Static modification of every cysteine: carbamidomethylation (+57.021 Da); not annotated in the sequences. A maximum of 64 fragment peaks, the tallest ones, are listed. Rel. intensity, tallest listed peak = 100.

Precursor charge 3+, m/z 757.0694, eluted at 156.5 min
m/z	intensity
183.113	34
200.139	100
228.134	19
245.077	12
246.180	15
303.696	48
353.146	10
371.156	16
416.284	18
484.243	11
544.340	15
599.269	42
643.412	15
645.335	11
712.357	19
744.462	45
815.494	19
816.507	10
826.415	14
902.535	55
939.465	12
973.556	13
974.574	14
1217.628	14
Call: NLPDSAIDLLDEASATVQGLVK, 0.99
Elemental formula: C98H165N25O36
Matched intensity: 63%
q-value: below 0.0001
Observed mass: 2268.186 Da
Order taken from the database: N1-L2, P3-L9, D11-E12, G19-L20, V21-K22
Peak assignments:
ion	m/z
a2	200.139
b2	228.134
int DE	245.077
y2	246.180
int PDSA	371.156
y4	416.284
y5	544.340
y6	643.412
y7	744.462
y8	815.494
y9	902.535
b9	939.465
y10	973.556
y12	1217.628

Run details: Sample: Streptococcus mutans serotype C. Sample details: material: cytoplasmic membrane; medium: Terleckyj defined medium; genotype: srtA deletion. Protein cleavage by trypsin. These spectra were measured on Q Exactive HF.